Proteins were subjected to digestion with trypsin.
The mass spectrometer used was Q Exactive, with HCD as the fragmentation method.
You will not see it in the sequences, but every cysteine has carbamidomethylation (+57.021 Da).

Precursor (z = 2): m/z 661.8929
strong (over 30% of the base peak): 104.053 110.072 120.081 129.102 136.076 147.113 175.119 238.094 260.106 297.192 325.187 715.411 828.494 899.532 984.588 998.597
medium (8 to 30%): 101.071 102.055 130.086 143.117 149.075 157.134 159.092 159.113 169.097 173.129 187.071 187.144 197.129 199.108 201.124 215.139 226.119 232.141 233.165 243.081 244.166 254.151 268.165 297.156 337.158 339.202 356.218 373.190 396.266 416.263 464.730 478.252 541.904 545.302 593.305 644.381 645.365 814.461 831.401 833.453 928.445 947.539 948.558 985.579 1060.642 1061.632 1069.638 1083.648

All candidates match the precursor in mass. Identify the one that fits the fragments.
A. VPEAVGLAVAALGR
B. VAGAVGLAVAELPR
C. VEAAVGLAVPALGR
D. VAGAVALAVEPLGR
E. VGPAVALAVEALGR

VGPAVALAVEALGR, option E.

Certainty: 99%
Peaks accounted for:
- immonium E, 102.055
- a2, 129.102
- y1, 175.119
- int GPA, 226.119
- y2, 232.141
- b3, 254.151
- int PAV, 268.165
- a4, 297.192
- b4, 325.187
- int PAVA, 339.202
- y4, 416.263
- y5, 545.302
- y7, 715.411
- y8, 828.494
- y9, 899.532
- y10, 998.597
- y11, 1069.638